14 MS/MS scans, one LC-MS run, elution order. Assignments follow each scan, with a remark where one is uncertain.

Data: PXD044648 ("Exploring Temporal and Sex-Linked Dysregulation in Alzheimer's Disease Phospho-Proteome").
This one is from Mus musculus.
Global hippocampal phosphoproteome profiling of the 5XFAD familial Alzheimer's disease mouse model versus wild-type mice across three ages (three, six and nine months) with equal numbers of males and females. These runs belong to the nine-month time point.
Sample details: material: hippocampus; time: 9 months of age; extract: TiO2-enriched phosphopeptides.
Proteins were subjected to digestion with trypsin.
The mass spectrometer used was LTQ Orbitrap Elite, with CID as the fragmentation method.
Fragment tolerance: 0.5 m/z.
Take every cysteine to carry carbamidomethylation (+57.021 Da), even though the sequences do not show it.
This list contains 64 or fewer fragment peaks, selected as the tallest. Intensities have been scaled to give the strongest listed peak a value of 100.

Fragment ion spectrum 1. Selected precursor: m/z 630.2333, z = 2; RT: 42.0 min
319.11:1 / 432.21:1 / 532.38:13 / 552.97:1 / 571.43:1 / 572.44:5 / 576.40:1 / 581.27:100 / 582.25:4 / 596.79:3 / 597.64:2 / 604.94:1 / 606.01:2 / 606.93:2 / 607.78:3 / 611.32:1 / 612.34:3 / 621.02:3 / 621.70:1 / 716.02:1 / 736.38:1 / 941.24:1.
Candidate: S[+79.9663]RS[+79.9663]GS[+79.9663]IIGSR
How sure: 0.25
Assigned peaks:
581.27,prec-H3PO4++
319.11,y3
941.24,b7
432.21,y4

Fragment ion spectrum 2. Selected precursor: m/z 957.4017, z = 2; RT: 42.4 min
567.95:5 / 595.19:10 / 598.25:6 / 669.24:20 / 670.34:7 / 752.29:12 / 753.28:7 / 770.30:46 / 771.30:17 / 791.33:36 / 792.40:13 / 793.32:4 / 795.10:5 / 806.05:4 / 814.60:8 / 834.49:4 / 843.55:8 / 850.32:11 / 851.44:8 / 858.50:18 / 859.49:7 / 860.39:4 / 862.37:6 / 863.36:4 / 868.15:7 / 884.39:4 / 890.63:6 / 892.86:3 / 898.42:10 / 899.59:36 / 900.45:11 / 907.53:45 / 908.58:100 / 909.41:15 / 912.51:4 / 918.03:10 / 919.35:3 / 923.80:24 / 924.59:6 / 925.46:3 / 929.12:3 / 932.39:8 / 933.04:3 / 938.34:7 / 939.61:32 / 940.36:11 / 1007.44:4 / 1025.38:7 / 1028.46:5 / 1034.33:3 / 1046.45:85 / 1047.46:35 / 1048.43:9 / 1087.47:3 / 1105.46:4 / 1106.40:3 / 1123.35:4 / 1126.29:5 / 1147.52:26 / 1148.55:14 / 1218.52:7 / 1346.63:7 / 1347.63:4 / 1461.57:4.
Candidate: VEGS[+79.9663]N[+0.9840]GAATPSAPVCGSGSK
How sure: 0.85
PTMs: phosphorylation on S4 and deamidation on N5
Precursor error: +0.8 ppm
Share of listed intensity explained: 59%
From protein: SRC kinase signaling inhibitor 1 (Srcin1, Q9QWI6)
Residues the ladder does not order: V1-E2, G3-N5, G6-A7, P10-S11, P13-V14, C15-K20
Assigned peaks:
908.58,prec-H3PO4++
1046.45,y11
770.30,b9-H3PO4
791.33,y8
1047.46,y11 M+1
1147.52,y12
669.24,b8-H3PO4
771.30,b9-H3PO4 M+1
1148.55,y12 M+1
792.40,y8 M+1
850.32,b9-H2O
595.19,y6
843.55,y18++
932.39,y10-NH3
1025.38,b12-H3PO4
670.34,b8-H3PO4 M+1
1346.63,y15
1218.52,y13
868.15,b9
598.25,b7-H3PO4
862.37,y9
1028.46,y11-H2O
567.95,b5
1123.35,b12
1105.46,b12-H2O
1347.63,y15 M+1
863.36,y9 M+1
1034.33,b11-H2O

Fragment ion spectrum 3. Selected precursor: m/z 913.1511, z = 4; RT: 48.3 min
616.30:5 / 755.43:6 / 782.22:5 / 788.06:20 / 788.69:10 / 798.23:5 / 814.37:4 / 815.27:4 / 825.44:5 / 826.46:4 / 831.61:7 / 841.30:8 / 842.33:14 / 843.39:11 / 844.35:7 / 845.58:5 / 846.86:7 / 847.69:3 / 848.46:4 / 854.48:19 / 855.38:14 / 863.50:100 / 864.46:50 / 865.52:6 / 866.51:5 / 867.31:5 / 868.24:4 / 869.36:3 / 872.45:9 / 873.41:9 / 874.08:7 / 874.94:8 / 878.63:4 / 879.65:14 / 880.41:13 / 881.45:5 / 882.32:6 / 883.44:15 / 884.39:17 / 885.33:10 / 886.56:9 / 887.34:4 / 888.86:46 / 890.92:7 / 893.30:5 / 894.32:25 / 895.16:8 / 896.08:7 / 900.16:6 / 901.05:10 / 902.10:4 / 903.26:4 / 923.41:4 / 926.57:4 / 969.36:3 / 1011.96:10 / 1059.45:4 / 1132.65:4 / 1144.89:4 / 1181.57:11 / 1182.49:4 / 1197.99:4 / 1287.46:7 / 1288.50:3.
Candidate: AGAEEEEEKGEGAPGEEGKPDVQS[+79.9663]VGEQEPTEAAK isolated at M+1
How sure: 0.65
Assigned peaks:
888.86,prec-H3PO4++++
788.06,y22+++
1181.57,y22++
1011.96,b29+++
873.41,y8
1287.46,b13
616.30,y6
1059.45,y10
1288.50,b13 M+1

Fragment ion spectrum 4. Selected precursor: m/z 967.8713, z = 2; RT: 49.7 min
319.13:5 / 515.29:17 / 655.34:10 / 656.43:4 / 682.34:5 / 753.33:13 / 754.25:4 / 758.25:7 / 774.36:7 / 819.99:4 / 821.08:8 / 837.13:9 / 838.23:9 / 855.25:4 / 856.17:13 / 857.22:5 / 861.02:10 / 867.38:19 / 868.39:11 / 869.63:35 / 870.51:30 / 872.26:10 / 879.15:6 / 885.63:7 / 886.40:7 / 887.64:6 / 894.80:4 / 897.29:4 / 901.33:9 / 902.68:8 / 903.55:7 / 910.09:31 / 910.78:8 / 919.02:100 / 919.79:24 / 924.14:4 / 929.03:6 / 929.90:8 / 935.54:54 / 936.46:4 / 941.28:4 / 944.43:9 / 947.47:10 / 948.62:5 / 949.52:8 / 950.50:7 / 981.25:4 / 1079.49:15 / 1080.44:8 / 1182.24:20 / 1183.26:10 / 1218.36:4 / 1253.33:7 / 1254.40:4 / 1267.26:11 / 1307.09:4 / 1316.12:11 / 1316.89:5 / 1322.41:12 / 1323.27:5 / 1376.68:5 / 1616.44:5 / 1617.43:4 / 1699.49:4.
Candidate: SHS[+79.9663]S[+79.9663]PSLNPDAS[+79.9663]PVTAK
How sure: 0.45
Could also be: S[+79.9663]HSS[+79.9663]PSLNPDAS[+79.9663]PVTAK (0.35); S[+79.9663]HS[+79.9663]SPSLNPDAS[+79.9663]PVTAK (0.10)
Too few site-determining ions to place the modification firmly.
From protein: PH and SEC7 domain-containing protein 3 (Psd3, Q2PFD7)
Assigned peaks, assuming the first:
919.02,prec-H3PO4++
1182.24,b10
867.38,y9-H3PO4
515.29,y5
1079.49,y10
856.17,b7
753.33,y7
1322.41,b12-H3PO4
868.39,y8
655.34,y7-H3PO4
1183.26,b10 M+1
947.47,y9-H2O
872.26,b8-H3PO4
1080.44,y10 M+1
1253.33,b11
758.25,b7-H3PO4
1376.68,y13
682.34,y6
1323.27,b12-H3PO4 M+1
857.22,b7 M+1
948.62,y9-H2O M+1
1616.44,b14
319.13,y3
656.43,y7-H3PO4 M+1
754.25,y7 M+1
1699.49,b15-H2O
1617.43,b14 M+1
1254.40,b11 M+1
894.80,b16++

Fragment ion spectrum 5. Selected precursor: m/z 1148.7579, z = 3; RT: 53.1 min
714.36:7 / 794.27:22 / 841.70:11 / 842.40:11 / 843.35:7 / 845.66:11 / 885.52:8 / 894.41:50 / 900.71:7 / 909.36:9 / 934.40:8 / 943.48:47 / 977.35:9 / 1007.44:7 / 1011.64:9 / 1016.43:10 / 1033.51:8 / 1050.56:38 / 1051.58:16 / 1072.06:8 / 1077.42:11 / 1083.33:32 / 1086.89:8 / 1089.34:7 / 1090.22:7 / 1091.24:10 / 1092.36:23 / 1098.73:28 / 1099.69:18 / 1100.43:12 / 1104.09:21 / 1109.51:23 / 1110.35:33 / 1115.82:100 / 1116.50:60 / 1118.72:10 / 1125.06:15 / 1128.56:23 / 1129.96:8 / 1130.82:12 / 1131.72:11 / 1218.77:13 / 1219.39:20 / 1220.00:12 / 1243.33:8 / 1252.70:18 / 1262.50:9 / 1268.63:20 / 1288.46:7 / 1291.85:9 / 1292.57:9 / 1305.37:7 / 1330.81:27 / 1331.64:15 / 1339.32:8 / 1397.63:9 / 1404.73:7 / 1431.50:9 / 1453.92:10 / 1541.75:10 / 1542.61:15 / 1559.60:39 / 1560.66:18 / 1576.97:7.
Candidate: ELVGDTGSQEGDNEQPS[+79.9663]GS[+79.9663]ETEEDPSAS[+79.9663]PQK
How sure: 0.30
Could also be: ELVGDTGSQEGDNEQPS[+79.9663]GSET[+79.9663]EEDPSAS[+79.9663]PQK (0.25); ELVGDTGSQEGDNEQPSGS[+79.9663]ET[+79.9663]EEDPSAS[+79.9663]PQK (0.20)
Too few site-determining ions to place the modification firmly.
Assigned peaks, assuming the first:
1115.82,prec-H3PO4+++
894.41,y16-H3PO4++ or y15++
943.48,y16++
1559.60,b15
794.27,y7
1268.63,b23++ or y11
1219.39,b23-H3PO4++
1560.66,b15 M+1
1453.92,b27++
1016.43,b10
1397.63,y12
909.36,y8
1431.50,b14
1072.06,y18++
934.40,y16-H2O++
1404.73,b27-H3PO4++
1007.44,y17++

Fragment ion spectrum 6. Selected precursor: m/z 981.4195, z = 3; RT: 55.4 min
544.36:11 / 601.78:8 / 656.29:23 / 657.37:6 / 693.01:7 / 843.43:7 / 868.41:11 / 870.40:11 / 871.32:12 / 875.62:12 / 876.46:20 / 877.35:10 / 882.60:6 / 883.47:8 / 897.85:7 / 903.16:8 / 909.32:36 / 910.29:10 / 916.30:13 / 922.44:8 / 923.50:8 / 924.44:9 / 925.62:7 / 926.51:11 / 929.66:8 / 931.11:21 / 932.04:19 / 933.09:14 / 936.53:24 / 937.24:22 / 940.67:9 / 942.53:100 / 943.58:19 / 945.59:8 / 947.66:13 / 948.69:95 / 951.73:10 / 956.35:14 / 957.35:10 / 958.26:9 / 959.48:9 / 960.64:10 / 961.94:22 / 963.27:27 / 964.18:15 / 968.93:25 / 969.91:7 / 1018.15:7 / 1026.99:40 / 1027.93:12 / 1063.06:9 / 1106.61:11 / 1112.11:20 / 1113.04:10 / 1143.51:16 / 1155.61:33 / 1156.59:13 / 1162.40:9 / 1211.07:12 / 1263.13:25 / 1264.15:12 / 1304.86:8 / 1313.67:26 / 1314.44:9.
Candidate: SEVTSQSGLSNSS[+79.9663]DS[+79.9663]LDSSTRPPSVTR isolated at M+1
How sure: 0.40
Could also be: SEVTSQSGLSNS[+79.9663]SDS[+79.9663]LDSSTRPPSVTR isolated at M+1 (0.25); SEVTSQSGLSNS[+79.9663]S[+79.9663]DSLDSSTRPPSVTR isolated at M+1 (0.10)
Too few site-determining ions to place the modification firmly.
Assigned peaks, assuming the first:
948.69,prec-H3PO4+++
1026.99,y18++
909.32,y25+++
1155.61,y21++
1313.67,y24++
1263.13,y23++
656.29,y6
1112.11,y20++
871.32,b9-H2O
1106.61,y21-H3PO4++
926.51,y16++
922.44,b18-H3PO4++
693.01,y13-H3PO4++
1018.15,y18-H2O++
843.43,y24-H3PO4+++
657.37,y6 M+1

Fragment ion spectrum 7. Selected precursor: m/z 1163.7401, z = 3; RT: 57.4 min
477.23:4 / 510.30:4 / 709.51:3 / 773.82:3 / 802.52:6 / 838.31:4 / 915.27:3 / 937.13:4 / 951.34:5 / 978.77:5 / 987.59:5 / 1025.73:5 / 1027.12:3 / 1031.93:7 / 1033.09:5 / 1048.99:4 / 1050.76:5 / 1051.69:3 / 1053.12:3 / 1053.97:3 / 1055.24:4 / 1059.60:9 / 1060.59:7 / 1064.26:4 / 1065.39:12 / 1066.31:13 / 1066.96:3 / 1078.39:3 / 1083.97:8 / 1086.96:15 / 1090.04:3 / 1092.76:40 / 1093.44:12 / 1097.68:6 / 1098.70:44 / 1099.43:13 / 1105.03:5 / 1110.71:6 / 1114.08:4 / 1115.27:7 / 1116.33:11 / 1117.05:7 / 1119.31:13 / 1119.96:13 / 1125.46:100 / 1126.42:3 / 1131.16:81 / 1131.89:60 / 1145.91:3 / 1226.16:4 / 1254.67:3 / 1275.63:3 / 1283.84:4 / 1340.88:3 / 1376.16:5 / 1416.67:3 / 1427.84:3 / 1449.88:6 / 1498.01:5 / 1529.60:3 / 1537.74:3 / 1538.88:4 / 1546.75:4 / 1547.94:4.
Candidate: T[+79.9663]PT[+79.9663]PLMANDSTETS[+79.9663]EAGEEEEDHEGDSENK
How sure: 0.35
Could also be: T[+79.9663]PT[+79.9663]PLMANDSTET[+79.9663]SEAGEEEEDHEGDSENK (0.10); T[+79.9663]PT[+79.9663]PLMANDS[+79.9663]TETSEAGEEEEDHEGDSENK (0.10); TPTPLMANDS[+79.9663]T[+79.9663]ETS[+79.9663]EAGEEEEDHEGDSENK (0.05)
Too few site-determining ions to place the modification firmly.
Assigned peaks, assuming the first:
1131.16,prec-H3PO4+++
1065.39,y28-H2O+++ or y28-NH3+++
1117.05,b20-H3PO4++
1546.75,y13
477.23,y4
1547.94,y13 M+1
1145.91,y21-H3PO4++
915.27,y8

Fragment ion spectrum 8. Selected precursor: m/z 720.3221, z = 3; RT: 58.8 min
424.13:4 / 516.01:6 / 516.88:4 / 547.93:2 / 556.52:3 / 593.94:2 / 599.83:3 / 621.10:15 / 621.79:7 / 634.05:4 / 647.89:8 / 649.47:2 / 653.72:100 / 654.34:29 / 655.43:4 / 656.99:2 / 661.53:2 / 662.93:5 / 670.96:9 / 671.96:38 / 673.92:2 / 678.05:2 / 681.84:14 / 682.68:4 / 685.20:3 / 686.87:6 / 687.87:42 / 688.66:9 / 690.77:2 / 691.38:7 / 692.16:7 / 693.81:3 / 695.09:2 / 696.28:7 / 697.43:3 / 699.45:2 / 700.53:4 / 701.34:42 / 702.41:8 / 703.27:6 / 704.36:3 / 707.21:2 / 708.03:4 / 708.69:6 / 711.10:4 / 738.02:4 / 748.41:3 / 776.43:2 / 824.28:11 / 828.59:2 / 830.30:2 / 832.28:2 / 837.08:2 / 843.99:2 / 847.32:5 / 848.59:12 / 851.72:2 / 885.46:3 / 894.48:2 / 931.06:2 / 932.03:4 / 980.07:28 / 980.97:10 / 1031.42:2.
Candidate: LSPAKS[+79.9663]PSLS[+79.9663]PSPPS[+79.9663]PIEK
How sure: 0.45
Could also be: LS[+79.9663]PAKSPSLS[+79.9663]PSPPS[+79.9663]PIEK (0.15); LSPAKSPS[+79.9663]LS[+79.9663]PSPPS[+79.9663]PIEK (0.05)
Too few site-determining ions to place the modification firmly.
Assigned peaks, assuming the first:
653.72,y5 or y17+++
687.87,prec-H3PO4+++
980.07,y17++
848.59,b8
516.01,b10-H3PO4++

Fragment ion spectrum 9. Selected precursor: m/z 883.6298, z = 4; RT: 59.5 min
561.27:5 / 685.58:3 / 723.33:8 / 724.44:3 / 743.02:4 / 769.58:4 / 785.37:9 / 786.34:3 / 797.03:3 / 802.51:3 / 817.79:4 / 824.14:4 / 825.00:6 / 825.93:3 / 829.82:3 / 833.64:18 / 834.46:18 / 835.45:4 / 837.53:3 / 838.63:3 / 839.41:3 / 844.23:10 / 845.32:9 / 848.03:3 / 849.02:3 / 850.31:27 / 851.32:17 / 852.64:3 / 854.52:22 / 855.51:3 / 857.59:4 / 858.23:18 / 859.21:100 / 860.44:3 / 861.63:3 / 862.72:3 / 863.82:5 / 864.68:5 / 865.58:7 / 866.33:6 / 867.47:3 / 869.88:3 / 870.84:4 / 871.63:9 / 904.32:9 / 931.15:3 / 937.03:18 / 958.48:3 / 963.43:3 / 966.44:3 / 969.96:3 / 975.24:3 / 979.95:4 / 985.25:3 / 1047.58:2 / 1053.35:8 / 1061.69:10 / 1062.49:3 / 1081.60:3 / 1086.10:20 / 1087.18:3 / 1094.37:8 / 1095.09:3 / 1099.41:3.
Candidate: HLTQQDTRPAEQS[+79.9663]LDMDDKDYSEADGLSER isolated at M+1
How sure: 0.35
Could also be: HLTQQDT[+79.9663]RPAEQSLDMDDKDYSEADGLSER isolated at M+1 (0.10); HLT[+79.9663]QQDTRPAEQSLDMDDKDYSEADGLSER isolated at M+1 (0.05)
Too few site-determining ions to place the modification firmly.
Assigned peaks, assuming the first:
859.21,prec-H3PO4++++
937.03,y24+++
723.33,b6
561.27,y5
724.44,b6 M+1

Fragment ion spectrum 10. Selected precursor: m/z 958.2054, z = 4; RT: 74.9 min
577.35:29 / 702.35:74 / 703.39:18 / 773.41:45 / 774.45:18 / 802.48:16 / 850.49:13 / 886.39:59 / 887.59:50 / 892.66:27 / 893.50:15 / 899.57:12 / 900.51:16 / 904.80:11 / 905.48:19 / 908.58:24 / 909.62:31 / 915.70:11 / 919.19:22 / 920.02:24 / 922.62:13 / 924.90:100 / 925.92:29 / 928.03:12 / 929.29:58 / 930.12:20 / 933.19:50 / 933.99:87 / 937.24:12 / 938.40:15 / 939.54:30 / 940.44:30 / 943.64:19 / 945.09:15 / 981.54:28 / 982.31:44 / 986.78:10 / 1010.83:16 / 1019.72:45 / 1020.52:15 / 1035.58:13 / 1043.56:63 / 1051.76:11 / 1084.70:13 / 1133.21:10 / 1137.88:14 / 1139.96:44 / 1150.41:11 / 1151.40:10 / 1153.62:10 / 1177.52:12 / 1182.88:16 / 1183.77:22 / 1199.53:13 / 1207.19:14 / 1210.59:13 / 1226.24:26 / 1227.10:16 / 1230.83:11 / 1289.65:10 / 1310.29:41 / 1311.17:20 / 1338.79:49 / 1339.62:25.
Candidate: VEAIPNS[+79.9663]KSEEETS[+79.9663]PLVTHQNPAGPVAIAPELESK isolated at M+1
How sure: 0.40
Could also be: VEAIPNSKS[+79.9663]EEETS[+79.9663]PLVTHQNPAGPVAIAPELESK isolated at M+1 (0.30); VEAIPNSKSEEET[+79.9663]S[+79.9663]PLVTHQNPAGPVAIAPELESK isolated at M+1 (0.10); VEAIPNS[+79.9663]KS[+79.9663]EEETSPLVTHQNPAGPVAIAPELESK isolated at M+1 (0.05)
Too few site-determining ions to place the modification firmly.
From protein: Neutral amino acid transporter A (Slc1a4, O35874)
Assigned peaks, assuming the first:
702.35,y6
886.39,y8
933.19,prec-H3PO4++++
1338.79,b24++
773.41,y7
1019.72,b28+++
1139.96,y31+++
1310.29,b23++
939.54,y9-H2O
1226.24,b21++
703.39,y6 M+1
774.45,y7 M+1
1084.70,y21++
1210.59,y12
1177.52,y32+++ or b21-H3PO4++
1289.65,b24-H3PO4++
1153.62,y11

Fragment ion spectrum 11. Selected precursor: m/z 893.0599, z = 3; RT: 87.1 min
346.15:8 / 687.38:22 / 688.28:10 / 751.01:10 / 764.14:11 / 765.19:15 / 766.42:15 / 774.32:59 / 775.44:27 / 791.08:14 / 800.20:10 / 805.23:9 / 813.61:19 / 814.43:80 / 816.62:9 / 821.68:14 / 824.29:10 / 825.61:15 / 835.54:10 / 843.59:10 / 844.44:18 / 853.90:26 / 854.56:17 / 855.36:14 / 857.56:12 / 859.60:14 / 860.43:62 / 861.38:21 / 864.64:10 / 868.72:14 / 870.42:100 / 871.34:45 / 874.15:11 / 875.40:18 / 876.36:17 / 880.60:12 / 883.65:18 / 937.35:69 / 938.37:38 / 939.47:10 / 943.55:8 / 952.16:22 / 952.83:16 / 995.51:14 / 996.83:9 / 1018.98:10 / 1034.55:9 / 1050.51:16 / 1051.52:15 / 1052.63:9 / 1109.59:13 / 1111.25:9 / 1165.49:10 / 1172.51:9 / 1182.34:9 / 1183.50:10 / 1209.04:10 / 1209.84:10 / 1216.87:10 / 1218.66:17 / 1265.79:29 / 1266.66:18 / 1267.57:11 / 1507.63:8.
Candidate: LENEGS[+79.9663]DEDIETDVLYSPQMALK isolated at M+1
How sure: 0.80
Could also be: LENEGSDEDIET[+79.9663]DVLYSPQMALK isolated at M+1 (0.10)
Too few site-determining ions to place the modification firmly.
From protein: Protein O-GlcNAcase (Oga, Q9EQQ9)
Assigned peaks, assuming the first:
870.42,b15++
937.35,y8
860.43,prec-H3PO4+++
774.32,y7
938.37,y8 M+1
1265.79,b22++
775.44,y7 M+1
687.38,y6
952.16,b16++
813.61,b14++
1050.51,y9
995.51,b17++
764.14,b13++
688.28,y6 M+1
1182.34,b10

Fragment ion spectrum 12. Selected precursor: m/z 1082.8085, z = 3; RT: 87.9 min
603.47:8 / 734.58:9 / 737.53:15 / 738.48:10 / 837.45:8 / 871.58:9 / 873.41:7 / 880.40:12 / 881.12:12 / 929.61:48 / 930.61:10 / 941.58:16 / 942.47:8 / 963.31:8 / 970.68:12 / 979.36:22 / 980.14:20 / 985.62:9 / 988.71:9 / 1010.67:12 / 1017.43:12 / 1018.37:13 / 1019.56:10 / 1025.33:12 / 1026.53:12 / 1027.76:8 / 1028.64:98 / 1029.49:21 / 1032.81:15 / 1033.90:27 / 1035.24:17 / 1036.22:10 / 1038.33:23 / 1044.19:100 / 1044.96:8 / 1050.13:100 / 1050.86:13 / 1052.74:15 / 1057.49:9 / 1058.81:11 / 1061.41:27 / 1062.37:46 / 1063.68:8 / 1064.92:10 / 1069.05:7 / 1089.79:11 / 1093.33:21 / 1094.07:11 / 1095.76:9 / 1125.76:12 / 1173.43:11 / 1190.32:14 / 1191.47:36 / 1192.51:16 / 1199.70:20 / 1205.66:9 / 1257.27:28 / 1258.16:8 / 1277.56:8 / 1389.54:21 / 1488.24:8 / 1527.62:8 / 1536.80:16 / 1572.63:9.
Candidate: DTSSNDIN[+0.9840]GGVEPTPSTVS[+79.9663]TPS[+79.9663]PSADLLGLR isolated at M+1
How sure: 0.75
Could also be: DTSSN[+0.9840]DINGGVEPTPSTVS[+79.9663]TPS[+79.9663]PSADLLGLR isolated at M+1 (0.15)
From protein: AP-2 complex subunit alpha-1 (Ap2a1, P17426)
Assigned peaks, assuming the first:
1050.13,prec-H3PO4+++
1044.19,y20-H3PO4++
1028.64,y19++
929.61,y17++
1257.27,y24++
1061.41,b11
1093.33,y20++ or y21-H3PO4++
1199.70,y23++
941.58,y9
737.53,y13++
1190.32,b12
1010.67,y10-H3PO4
881.12,y16++
970.68,b19++
1173.43,b12-NH3
1572.63,y14 or b16
1205.66,y11
603.47,y11++
837.45,y15++ or b17++
942.47,y9 M+1

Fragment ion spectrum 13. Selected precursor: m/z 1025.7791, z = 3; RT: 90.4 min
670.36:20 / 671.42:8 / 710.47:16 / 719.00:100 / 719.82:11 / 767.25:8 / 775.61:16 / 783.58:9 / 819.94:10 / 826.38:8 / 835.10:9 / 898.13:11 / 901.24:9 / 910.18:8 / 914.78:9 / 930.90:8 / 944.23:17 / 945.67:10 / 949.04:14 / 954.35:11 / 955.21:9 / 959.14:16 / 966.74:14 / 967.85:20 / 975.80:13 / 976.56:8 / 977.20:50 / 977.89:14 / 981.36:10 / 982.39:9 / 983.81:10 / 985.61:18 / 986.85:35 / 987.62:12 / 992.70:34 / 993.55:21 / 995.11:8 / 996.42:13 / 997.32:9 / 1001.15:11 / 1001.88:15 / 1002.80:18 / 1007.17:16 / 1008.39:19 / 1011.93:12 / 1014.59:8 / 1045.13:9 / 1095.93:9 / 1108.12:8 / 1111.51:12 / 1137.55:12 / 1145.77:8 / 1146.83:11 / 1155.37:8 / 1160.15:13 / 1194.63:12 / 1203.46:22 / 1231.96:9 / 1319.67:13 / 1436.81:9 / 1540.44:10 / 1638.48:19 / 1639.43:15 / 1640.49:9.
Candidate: CYDS[+79.9663]PPSS[+79.9663]PEMNIPSLNNQLPVDAIR isolated at M+1
How sure: 0.45
Could also be: CYDS[+79.9663]PPS[+79.9663]SPEMNIPSLNNQLPVDAIR isolated at M+1 (0.10); CYDSPPS[+79.9663]S[+79.9663]PEMNIPSLNNQLPVDAIR isolated at M+1 (0.10)
Too few site-determining ions to place the modification firmly.
Assigned peaks, assuming the first:
719.00,y13++
992.70,prec-H3PO4+++
670.36,y6
1638.48,b13
775.61,y14++
1639.43,b13 M+1
1137.55,b19-H2O++ or y21-H3PO4++
898.13,y16++
819.94,b13++
1436.81,y13
783.58,y7
671.42,y6 M+1
767.25,y14-NH3++

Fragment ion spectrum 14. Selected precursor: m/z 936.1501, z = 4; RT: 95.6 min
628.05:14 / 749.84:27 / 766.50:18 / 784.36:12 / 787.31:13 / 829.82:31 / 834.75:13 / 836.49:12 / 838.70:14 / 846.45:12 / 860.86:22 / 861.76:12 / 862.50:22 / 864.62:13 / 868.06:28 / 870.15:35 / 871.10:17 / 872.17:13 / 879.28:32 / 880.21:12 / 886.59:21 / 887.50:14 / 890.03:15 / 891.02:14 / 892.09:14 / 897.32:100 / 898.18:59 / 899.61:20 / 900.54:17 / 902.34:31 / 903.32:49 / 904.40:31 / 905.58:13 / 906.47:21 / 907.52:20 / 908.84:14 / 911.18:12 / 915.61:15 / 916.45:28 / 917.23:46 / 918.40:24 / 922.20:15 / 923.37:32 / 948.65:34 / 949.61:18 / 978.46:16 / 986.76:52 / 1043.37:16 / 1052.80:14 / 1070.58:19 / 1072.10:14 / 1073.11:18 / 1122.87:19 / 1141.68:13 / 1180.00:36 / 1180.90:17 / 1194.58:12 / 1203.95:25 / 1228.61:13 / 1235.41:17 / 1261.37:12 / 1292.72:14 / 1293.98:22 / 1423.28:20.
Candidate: LGGSVLEQIPFLQNCEDEDS[+79.9663]DEDDELDSVQHK isolated at M+1
How sure: 0.45
Could also be: LGGSVLEQIPFLQNCEDEDSDEDDELDS[+79.9663]VQHK isolated at M+1 (0.40)
Too few site-determining ions to place the modification firmly.
From protein: Striatin-4 (Strn4, P58404)
Assigned peaks, assuming the first:
897.32,b9
898.18,b9 M+1
986.76,y24+++
1180.00,y19++
829.82,y20+++
1070.58,y9
1122.87,y18++
1073.11,b19++
766.50,b8-H2O
978.46,y16++
1141.68,b11
784.36,b8